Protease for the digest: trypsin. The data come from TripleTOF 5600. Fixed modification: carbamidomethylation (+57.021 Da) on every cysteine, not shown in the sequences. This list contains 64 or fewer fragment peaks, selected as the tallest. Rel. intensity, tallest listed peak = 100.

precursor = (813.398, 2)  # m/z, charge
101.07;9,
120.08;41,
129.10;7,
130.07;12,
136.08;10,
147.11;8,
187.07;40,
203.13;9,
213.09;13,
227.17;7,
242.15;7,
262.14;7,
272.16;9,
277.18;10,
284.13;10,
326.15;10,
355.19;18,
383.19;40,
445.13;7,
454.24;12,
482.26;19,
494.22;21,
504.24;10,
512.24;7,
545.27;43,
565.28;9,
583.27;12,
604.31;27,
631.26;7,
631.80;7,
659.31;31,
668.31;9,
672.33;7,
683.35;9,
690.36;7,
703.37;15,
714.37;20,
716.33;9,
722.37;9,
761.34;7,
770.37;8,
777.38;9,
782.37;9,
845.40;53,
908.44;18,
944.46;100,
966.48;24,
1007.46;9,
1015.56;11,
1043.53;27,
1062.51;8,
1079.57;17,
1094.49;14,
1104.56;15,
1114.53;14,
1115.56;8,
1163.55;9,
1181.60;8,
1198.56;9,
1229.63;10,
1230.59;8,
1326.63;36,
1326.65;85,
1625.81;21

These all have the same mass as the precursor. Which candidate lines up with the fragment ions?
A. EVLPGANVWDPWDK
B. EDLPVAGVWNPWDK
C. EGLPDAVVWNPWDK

The peptide is EGLPDAVVWNPWDK (C). Tally of matched b and y ions: 2 for A, 5 for B and 10 for C.

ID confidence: firm, 99%
Explained peaks:
y2: 262.14
y4: 545.27
y5: 659.31
y6: 845.40
y7: 944.46
y8: 1043.53
y11: 1326.65
b2: 187.07
b5: 512.24
b6: 583.27
y1-H2O: 129.10
b5-H2O: 494.22
a3: 272.16
int. PDA: 284.13
int. GLPD: 383.19
int. PDAVV: 482.26